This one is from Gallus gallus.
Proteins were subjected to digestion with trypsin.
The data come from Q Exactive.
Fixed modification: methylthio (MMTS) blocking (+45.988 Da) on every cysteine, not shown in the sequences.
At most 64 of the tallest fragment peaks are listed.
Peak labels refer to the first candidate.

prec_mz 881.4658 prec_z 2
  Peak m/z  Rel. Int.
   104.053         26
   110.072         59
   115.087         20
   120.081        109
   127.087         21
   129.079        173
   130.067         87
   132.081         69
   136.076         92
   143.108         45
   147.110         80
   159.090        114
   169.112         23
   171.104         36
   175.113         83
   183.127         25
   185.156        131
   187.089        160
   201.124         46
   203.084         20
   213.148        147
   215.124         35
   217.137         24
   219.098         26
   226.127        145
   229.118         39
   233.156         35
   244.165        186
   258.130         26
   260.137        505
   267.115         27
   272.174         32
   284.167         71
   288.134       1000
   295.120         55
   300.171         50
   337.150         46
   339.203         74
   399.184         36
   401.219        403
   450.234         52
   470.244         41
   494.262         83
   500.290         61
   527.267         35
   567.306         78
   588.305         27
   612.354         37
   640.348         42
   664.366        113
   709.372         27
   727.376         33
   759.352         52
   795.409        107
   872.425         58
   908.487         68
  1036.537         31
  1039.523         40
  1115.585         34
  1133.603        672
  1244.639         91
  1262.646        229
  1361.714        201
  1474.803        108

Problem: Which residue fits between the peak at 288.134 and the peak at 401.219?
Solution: For a gap of 113.085, the match is leucine or isoleucine (L/I), with residue mass 113.084.

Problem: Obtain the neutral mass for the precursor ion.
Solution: A neutral mass of 1760.917 Da follows from (m/z − 1.00728) × 2.

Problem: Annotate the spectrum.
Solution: 147.110 [y1 +K]; 244.165 [y2 +P]; 494.262 [y4 +SY]; 664.366 [y6 +GL]; 795.409 [y7 +M]; 908.487 [y8 +L]; 1036.537 [y9 +Q]; 1133.603 [y10 +P]; 567.306 [y10++]; 1262.646 [y11 +E]; 1361.714 [y12 +V]; 1474.803 [y13 +L]; 288.134 [b2 +TW]; 401.219 [b3 +L]; 500.290 [b4 +V]; 1115.585 [y10-H2O]; 1244.639 [y11-H2O]; 260.137 [a2]; 201.124 [internal LS]; 229.118 [internal VE]; 272.174 [internal WL-CO]; 300.171 [internal WL]; 339.203 [internal PQL]; 470.244 [internal PQLM]; 527.267 [internal PQLMG]; 640.348 [internal PQLMGL]; 104.053 [imm M]; 136.076 [imm Y]; 159.090 [imm W]

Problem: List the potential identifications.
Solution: TWLVEPQLMGLSYPK
Match probability: 99%

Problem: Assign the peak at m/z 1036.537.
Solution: m/z 1036.537, ion y9, the last 9 residues (QLMGLSYPK), charge 1+.

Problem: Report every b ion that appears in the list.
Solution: b2, b3 and b4.

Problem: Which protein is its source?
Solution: Endonuclease domain containing 1 (K123, A0A8V0XPK6), residues 103 to 117.

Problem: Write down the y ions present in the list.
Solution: y1, y2, y4, y6, y7, y8, y9, y10, y11, y12 and y13.